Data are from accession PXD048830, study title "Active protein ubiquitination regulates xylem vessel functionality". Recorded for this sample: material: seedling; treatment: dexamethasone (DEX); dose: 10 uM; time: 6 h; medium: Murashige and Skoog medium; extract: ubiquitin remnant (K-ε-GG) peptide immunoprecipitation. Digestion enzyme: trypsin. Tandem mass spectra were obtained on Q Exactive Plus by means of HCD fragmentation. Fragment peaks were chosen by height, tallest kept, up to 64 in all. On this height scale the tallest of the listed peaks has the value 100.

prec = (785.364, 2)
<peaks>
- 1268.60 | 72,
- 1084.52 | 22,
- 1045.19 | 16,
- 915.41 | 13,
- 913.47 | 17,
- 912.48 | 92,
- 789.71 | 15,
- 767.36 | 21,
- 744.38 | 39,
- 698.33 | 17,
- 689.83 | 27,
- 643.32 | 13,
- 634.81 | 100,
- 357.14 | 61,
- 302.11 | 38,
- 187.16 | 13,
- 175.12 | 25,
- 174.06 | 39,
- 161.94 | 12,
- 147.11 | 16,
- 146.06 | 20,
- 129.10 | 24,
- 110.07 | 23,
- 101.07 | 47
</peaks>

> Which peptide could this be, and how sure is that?
  [Acetyl]-MQPSGDPAPEK[GG]EK | 0.99

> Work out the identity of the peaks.
101.07 -> imm. Q; 129.10 -> y1-H2O; 146.06 -> a1; 147.11 -> y1; 174.06 -> b1; 302.11 -> b2; 634.81 -> y11 2+; 689.83 -> y12-H2O 2+; 744.38 -> y5; 912.48 -> y7; 1084.52 -> y9; 1268.60 -> y11

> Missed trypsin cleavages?
No.

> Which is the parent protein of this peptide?
ABC transporter B family member 2 (ABCB2, Q8LPK2), residues 41 to 53; it is shared, with other genes numbering 4.

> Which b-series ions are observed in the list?
b1 and b2.